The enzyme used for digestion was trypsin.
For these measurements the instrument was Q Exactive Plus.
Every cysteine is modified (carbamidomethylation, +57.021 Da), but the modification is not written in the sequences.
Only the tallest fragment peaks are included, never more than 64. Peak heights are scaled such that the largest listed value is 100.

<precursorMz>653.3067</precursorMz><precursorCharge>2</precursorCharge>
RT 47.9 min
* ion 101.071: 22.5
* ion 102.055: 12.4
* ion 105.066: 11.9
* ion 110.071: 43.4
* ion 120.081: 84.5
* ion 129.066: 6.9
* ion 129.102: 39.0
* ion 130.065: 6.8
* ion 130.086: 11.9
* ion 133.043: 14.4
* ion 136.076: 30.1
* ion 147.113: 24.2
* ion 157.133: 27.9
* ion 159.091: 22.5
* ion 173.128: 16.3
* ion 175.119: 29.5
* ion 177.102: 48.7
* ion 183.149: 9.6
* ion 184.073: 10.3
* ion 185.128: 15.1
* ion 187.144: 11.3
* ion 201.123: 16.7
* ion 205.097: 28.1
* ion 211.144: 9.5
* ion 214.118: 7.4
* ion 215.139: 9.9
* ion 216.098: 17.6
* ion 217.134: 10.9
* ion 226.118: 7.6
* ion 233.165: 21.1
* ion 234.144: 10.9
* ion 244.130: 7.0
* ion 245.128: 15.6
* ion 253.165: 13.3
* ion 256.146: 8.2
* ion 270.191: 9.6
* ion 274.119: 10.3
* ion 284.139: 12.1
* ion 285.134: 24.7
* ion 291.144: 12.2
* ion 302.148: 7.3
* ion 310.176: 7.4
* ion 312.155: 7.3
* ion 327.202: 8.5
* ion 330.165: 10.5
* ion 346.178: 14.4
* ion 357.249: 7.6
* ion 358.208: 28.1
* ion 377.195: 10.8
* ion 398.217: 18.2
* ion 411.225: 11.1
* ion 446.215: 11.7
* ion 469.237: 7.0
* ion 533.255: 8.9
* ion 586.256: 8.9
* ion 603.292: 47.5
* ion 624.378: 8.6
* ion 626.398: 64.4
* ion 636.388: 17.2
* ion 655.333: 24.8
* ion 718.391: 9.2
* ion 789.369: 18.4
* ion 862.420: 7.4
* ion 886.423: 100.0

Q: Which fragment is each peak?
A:
y1 +R 175.12
y3 +AM 377.20
y5 +PE 603.29
y5 2+ 302.15
y6 +W 789.37
y7 +P 886.42
b2 +GF 205.10
b3-H2O 274.12
a2 177.10
imm(Q) 101.07
imm(E) 102.06
imm(F) 120.08
imm(W) 159.09

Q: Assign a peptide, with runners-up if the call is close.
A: GFSQPWPEAMR
Probability: 99%
Other contenders: none found

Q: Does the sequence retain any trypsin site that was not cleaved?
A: No missed cleavages.

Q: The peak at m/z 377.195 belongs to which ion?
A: What appears at m/z 377.195 is y3, namely the last 3 residues (AMR), charge 1+.